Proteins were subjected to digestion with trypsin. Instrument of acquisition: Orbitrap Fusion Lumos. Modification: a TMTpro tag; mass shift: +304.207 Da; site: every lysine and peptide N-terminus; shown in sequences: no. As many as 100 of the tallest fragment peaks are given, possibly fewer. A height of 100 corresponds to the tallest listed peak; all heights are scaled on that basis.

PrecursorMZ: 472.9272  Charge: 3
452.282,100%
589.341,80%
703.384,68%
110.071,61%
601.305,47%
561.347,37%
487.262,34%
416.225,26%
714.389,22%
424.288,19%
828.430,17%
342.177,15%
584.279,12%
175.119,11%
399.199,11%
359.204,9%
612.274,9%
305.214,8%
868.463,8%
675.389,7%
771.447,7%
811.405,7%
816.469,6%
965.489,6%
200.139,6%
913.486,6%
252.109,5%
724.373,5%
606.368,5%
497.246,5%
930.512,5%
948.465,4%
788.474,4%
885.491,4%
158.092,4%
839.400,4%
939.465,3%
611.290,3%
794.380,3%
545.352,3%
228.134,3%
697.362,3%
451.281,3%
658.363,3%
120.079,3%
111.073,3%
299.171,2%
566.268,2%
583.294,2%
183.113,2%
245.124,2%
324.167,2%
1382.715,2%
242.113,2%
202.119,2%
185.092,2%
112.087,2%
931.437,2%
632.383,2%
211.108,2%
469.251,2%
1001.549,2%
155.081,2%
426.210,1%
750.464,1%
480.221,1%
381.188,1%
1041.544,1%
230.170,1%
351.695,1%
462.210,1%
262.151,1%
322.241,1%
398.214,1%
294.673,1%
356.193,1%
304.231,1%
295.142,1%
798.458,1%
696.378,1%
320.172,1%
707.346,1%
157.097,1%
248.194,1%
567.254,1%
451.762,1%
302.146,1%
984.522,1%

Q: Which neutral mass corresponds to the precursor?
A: Evaluating 3 × (m/z − 1.00728) gives 1415.760 Da.

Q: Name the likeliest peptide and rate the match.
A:
1. FHNLNAGPSR [almost certain]

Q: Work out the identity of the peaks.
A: b1 = 452.282, b2 = 589.341, b3 = 703.384, imm H = 110.071, y6 = 601.305, a2 = 561.347, y5 = 487.262, y4 = 416.225, y7 = 714.389, a1 = 424.288, y8 = 828.430, y3-NH3 = 342.177, y6-NH3 = 584.279, y1 = 175.119, y4-NH3 = 399.199, y3 = 359.204, whole tag = 305.214, a3 = 675.389, y8-NH3 = 811.405, b4 = 816.469, y9 = 965.489, internal-NL-CO = 200.139, b5-NH3 = 913.486, internal-HN = 252.109, b5 = 930.512, y9-NH3 = 948.465, a4 = 788.474, y1-NH3 = 158.092, internal-NL = 228.134, y7-NH3 = 697.362, imm F = 120.079, imm H M+1 = 111.073, internal-LNA = 299.171, y6-H2O = 583.294, y2-NH3 = 245.124, internal-GPS = 242.113, internal-PS = 185.092, imm R-NH3 = 112.087, y5-H2O = 469.251, b6 = 1001.549, internal-GP = 155.081, b7-NH3 = 1041.544, y2 = 262.151, y4-H2O = 398.214, internal-LNAG = 356.193, b4-H2O = 798.458, y7-H2O = 696.378, internal-PS-CO = 157.097, b6-NH3 = 984.522